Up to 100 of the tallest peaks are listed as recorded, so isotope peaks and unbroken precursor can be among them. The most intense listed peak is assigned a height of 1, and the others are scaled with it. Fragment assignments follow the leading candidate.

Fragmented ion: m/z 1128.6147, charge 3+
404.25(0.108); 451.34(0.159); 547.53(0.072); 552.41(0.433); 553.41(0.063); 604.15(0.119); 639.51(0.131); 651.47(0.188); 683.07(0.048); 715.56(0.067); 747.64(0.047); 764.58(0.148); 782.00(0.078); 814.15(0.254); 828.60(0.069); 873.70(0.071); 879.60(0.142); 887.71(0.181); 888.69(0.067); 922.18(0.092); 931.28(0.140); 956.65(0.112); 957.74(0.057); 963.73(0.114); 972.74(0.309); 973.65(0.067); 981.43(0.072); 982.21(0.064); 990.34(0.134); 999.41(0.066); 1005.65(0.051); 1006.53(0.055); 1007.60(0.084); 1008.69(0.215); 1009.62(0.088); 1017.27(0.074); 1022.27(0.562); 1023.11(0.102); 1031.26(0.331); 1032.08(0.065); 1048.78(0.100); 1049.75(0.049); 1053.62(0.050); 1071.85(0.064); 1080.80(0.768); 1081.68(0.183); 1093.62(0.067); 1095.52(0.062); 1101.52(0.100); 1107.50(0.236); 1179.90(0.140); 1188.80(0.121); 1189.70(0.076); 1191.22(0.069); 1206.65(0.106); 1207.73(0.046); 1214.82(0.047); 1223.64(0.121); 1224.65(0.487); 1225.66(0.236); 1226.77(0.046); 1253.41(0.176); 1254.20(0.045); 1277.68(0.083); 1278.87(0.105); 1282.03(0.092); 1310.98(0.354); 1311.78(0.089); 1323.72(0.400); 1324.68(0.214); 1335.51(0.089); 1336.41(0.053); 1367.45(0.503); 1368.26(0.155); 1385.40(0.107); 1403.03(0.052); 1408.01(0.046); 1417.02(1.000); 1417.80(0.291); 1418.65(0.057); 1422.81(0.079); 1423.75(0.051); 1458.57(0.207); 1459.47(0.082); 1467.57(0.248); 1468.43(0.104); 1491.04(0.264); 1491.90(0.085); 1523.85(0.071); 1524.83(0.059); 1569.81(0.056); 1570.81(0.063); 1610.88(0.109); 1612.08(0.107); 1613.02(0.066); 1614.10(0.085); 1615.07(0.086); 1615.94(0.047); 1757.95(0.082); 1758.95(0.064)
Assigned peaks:
404.25 → b(1)
451.34 → y(1)
547.53 → b(7)++
552.41 → y(2)
553.41 → y(2) isotope
604.15 → b(8)++
639.51 → b(9)++
651.47 → y(3)
683.07 → b(10)++
715.56 → b(4)
764.58 → y(4)
814.15 → b(12)++
828.60 → b(5)
879.60 → y(5)
887.71 → b(13)++
922.18 → b(14)-H2O++ or y(22)-H2O+++
931.28 → b(14)++
956.65 → b(6)
957.74 → b(6) isotope
972.74 → b(15)-H2O++
1008.69 → y(6)
1009.62 → y(6) isotope
1022.27 → b(16)-H2O++
1031.26 → b(16)++
1080.80 → b(17)++
1093.62 → b(7)
1188.80 → b(19)++ or b(8)-H2O
1206.65 → y(8)-H2O or b(8)
1214.82 → y(19)++
1224.65 → y(8)
1225.66 → y(8) isotope
1253.41 → b(20)++
1277.68 → b(9)
1278.87 → y(20)++
1310.98 → b(21)++
1323.72 → y(9)
1324.68 → y(9) isotope
1335.51 → y(21)++
1367.45 → b(22)++
1417.02 → b(23)++
1422.81 → y(10)
1423.75 → y(10) isotope
1467.57 → b(24)++
1491.04 → y(24)++
1523.85 → y(11)
1524.83 → y(11) isotope
1610.88 → y(12)
1612.08 → y(12) isotope
1757.95 → y(13)
1758.95 → y(13) isotope
Possible identities:
1) [TMTpro]-VPTLLQHLASM[Oxidation]DFSTVVSEEDLVTK[TMTpro]	99%
Formula: C138[13C]14H249N31[15N]4O48S | Calculated monoisotopic mass: 3382.8191 Da | Bonds covered: 20 of 24 | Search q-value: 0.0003 | From protein: Retinol-binding protein 3 (RBP3, P10745)

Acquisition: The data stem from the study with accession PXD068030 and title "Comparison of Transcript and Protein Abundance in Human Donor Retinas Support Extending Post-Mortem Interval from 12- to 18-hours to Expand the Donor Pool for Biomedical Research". Sample source (organism): Homo sapiens. Sample details: material: retina (macular punch inferior to fovea); mixed in multiplex: post-mortem interval 12 h and 18 h, 7 donors; fraction: high pH fraction 32% acetonitrile. enzyme=trypsin. Instrument used: Orbitrap Eclipse. Fragmentation used: CID. Fragments were measured at unit resolution, so match them within 0.5 m/z.